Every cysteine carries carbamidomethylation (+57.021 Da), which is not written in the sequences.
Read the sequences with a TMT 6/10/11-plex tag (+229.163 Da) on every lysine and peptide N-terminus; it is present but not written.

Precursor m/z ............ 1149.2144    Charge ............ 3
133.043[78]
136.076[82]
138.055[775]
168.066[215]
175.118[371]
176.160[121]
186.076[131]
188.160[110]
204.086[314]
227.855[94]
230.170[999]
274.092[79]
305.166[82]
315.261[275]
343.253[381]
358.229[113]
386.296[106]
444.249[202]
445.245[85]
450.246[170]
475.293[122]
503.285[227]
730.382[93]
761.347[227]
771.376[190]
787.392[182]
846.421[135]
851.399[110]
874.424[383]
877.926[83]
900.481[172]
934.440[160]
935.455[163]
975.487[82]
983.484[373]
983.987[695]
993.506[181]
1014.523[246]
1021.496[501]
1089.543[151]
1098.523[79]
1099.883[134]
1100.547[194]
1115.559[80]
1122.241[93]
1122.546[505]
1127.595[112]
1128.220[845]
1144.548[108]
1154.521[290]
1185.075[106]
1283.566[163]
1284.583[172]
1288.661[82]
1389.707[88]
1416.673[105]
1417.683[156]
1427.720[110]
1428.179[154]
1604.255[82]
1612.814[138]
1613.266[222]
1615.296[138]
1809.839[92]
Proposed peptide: LCM[Oxidation]GSGLNLCEPNNKEGYYGYTGAFR - probable, 90%
Modifications: oxidation on M3
Molecular formula: C144[13C]8H231N37[15N]2O46S3
Intensity explained: 41%
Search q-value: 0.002
Source protein: Serotransferrin (TF, P02787)
Residues: 516-541
Protein's organism: Homo sapiens
Measured neutral mass: 3444.621 Da
Order taken from the database: M3-G6, L7-E11, P12-K15, G17-Y18, G20-T22, G23-F25
Peak assignments: 230.170: cleaved tag; 983.987: y15(2+) M+1; 343.253: b1; 983.484: y15(2+); 175.118: y1; 1154.521: y10; 315.261: a1; 1014.523: b8-CH4SO; 503.285: b2; 771.376: y7; 787.392: b6-CH4SO; 900.481: b7-CH4SO; 450.246: y4; 1283.566: y11; 934.440: y8; 1417.683: b11-CH4SO M+1; 475.293: a2; 851.399: b6; 1416.673: b11-CH4SO; 136.076: Imm-Y; 133.043: Imm-C(cam)

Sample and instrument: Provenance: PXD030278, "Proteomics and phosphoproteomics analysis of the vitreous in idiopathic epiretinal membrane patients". The sample material stems from Homo sapiens. Proteolytic enzyme: trypsin. Instrument: Orbitrap Exploris 480 (fragmentation by HCD).